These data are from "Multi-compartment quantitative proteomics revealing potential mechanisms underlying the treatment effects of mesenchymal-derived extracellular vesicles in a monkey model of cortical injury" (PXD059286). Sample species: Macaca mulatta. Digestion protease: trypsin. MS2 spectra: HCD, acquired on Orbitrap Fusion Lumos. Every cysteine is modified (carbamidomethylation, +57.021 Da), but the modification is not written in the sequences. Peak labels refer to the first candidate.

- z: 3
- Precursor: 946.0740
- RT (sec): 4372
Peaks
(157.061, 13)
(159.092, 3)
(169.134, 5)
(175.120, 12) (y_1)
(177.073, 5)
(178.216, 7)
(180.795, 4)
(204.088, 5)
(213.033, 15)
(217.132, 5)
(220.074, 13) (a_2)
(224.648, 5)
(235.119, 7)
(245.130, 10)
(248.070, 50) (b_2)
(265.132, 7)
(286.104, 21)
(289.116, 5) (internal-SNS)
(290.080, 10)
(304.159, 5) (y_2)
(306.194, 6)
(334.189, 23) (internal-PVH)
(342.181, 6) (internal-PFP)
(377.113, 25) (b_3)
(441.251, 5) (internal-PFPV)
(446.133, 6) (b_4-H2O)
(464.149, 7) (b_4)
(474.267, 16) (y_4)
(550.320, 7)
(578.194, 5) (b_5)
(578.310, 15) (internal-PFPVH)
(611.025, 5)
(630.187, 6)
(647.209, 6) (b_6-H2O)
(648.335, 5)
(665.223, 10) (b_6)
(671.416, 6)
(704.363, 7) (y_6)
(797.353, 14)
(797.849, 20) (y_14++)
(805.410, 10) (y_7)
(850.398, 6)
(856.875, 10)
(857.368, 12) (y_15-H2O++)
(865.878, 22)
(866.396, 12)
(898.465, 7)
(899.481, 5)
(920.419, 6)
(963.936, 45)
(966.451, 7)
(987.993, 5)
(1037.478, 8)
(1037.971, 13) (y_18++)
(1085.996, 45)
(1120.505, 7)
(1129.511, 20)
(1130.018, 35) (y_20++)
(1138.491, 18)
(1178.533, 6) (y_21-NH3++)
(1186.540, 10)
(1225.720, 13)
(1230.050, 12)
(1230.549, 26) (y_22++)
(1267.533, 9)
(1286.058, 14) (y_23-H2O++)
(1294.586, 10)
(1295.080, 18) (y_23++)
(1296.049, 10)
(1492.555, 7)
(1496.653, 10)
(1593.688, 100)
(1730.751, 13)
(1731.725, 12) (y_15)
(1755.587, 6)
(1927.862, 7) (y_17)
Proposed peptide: SCESNSPFPVHPGTAE(+14.02)CCTTEGLER
Conf.: 0.80
Also possible: other, probability 0.20
Measured neutral mass: 2835.200 Da